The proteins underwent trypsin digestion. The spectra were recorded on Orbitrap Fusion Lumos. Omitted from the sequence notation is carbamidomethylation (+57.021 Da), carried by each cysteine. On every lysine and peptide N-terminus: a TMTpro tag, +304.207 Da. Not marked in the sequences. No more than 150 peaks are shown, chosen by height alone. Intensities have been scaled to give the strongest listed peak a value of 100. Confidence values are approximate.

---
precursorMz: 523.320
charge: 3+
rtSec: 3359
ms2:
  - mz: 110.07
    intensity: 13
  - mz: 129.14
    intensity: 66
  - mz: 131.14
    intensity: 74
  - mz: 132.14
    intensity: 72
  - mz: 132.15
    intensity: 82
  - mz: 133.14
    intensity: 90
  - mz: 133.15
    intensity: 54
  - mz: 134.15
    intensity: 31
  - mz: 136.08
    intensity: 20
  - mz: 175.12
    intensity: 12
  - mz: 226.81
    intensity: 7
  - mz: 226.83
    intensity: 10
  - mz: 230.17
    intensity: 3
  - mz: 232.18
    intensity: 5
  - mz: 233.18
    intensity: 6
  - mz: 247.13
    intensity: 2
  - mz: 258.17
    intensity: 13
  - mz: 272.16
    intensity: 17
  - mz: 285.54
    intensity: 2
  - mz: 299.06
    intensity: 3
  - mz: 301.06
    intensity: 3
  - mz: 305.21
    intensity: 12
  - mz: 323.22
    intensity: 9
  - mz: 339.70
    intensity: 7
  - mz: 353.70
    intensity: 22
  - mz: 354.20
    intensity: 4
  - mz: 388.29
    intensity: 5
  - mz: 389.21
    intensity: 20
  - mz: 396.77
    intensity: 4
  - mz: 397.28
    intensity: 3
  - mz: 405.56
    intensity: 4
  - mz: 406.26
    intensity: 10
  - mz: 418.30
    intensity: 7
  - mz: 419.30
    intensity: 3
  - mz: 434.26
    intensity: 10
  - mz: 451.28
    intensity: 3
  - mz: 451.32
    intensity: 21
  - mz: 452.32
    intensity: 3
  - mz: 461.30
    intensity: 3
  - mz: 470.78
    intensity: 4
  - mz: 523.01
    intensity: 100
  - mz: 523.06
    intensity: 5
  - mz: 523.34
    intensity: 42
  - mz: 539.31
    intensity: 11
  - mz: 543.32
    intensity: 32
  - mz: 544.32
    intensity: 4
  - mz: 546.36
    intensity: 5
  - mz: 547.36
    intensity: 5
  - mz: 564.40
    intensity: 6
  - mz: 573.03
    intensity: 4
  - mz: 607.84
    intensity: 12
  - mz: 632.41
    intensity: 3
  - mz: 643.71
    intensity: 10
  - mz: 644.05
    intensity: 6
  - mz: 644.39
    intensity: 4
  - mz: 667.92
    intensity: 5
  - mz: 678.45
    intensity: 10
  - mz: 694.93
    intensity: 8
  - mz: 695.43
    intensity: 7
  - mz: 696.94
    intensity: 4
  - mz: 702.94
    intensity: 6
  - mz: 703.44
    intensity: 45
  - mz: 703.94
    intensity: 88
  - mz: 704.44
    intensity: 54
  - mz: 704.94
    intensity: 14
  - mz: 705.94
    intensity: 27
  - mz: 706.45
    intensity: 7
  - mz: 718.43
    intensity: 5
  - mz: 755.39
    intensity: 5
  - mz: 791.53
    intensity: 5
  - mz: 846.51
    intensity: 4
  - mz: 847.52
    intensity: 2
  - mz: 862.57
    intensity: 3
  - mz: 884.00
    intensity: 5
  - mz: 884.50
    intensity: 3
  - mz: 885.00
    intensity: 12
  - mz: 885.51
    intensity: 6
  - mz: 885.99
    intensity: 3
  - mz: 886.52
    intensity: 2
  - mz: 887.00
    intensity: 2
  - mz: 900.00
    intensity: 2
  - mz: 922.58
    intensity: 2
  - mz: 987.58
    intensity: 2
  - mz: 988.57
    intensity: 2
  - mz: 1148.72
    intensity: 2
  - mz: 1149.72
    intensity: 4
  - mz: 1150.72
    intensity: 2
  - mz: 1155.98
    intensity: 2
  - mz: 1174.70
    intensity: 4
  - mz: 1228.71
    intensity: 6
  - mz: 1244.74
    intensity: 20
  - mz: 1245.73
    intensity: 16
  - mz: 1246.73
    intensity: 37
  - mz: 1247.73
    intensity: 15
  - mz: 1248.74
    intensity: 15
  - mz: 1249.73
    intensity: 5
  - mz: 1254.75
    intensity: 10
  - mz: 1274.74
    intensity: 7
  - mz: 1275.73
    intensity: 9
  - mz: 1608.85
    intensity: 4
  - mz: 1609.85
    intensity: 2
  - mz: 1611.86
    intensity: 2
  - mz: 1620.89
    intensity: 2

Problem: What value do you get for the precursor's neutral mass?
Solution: Evaluating 3 × (m/z − 1.00728) gives 1566.938 Da.

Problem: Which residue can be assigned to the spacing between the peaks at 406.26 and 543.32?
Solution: Gap: 137.06 | Match: histidine (H) | Residue mass: 137.06

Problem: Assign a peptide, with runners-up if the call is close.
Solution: THYAINLK
Posterior probability: 99%

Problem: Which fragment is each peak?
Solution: 110.07 H immonium | 129.14 reporter ion | 131.14 reporter ion | 132.14 reporter ion | 132.15 reporter ion | 133.14 reporter ion | 133.15 reporter ion | 134.15 reporter ion | 136.08 Y immonium | 272.16 b2^2+ | 305.21 cleaved tag | 353.70 b3^2+ | 354.20 b3^2+ iso1 | 389.21 b4^2+ | 406.26 b1 | 451.32 y1 | 452.32 y1 iso1 | 543.32 b2 | 544.32 b2 iso1 | 564.40 y2 | 678.45 y3 | 791.53 y4 | 862.57 y5

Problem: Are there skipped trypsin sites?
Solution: None present.

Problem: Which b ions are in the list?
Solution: b1, b2, b3 and b4.